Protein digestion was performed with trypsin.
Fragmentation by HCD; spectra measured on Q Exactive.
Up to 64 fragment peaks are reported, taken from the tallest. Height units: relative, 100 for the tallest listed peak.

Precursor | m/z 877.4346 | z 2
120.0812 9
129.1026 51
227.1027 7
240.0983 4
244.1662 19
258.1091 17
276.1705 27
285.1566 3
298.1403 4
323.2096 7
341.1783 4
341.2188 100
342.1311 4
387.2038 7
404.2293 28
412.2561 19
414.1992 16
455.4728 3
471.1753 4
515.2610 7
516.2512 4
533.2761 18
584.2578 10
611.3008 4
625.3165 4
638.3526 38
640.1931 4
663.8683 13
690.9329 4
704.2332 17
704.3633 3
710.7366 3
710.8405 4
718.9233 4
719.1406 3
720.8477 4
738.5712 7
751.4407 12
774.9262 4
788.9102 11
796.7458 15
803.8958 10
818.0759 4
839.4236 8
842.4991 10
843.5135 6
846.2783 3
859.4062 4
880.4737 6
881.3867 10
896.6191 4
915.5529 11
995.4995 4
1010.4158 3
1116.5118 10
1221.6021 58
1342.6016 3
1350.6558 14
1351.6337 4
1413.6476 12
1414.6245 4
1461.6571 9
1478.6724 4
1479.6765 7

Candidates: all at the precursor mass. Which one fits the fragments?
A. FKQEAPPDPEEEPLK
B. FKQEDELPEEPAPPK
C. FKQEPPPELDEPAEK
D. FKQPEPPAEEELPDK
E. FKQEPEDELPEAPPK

E; FKQEPEDELPEAPPK. Matched b and y ion counts: 8 for A, 15 for B, 8 for C, 6 for D and 18 for E.

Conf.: very high, 99%
Identified fragments: y3 = 341.22; y11 = 1221.60; y1-H2O = 129.10; y6 = 638.35; b3 = 404.23; b2 = 276.17; y4 = 412.26; y2 = 244.17; b4 = 533.28; internal QE = 258.11; y12 = 1350.66; b12 = 1413.65; y7 = 751.44; internal PEDEL = 584.26; b9 = 1116.51; y14++ = 803.90; y13-NH3 = 1461.66; immonium F = 120.08; b4-H2O = 515.26; y3-H2O = 323.21; internal EP = 227.10; b3-NH3 = 387.20; y13 M+1 = 1479.68; y8 = 880.47; internal QE-H2O = 240.10; internal EPED = 471.18; b4-NH3 = 516.25; y11++ = 611.30; y13 = 1478.67; internal PEA = 298.14; y9 = 995.50; internal PED = 342.13; b11 = 1342.60